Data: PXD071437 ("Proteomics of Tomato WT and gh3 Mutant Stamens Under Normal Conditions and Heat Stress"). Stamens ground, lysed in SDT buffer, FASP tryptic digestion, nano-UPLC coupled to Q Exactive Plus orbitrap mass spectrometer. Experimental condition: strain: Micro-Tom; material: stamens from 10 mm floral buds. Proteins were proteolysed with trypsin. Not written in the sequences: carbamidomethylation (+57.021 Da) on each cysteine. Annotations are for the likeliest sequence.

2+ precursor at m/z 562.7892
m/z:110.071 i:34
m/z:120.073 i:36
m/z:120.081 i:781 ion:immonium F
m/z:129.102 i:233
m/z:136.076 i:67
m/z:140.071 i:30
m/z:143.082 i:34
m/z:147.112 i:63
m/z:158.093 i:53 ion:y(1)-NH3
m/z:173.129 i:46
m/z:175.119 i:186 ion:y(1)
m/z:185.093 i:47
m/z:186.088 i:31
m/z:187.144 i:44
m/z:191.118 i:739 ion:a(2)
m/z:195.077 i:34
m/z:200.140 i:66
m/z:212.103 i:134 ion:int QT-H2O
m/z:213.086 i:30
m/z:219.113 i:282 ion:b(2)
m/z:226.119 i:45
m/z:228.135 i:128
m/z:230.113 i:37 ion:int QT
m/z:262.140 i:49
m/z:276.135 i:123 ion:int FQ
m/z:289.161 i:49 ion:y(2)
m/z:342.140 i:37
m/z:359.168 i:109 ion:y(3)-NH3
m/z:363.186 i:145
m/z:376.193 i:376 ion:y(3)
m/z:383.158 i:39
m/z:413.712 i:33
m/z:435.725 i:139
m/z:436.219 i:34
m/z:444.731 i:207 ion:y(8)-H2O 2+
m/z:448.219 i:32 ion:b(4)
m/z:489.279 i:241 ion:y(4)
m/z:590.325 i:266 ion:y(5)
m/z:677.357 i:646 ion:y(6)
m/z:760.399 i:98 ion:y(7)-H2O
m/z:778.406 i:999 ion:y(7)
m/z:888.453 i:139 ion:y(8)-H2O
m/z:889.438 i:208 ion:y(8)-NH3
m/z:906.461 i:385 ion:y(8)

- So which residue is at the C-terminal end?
  R, that is, arginine.

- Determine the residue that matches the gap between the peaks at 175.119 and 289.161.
  The gap comes to 114.042. The residue that fits is asparagine (N), residue mass 114.043.

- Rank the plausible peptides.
  #1 AFQTSTISNR: 0.99

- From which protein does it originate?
  NADH-ubiquinone oxidoreductase chain 5 (nad5, A0A290WKZ6), residues 545 to 554; it is shared, with other genes numbering 1.

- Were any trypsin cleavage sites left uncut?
  None were missed.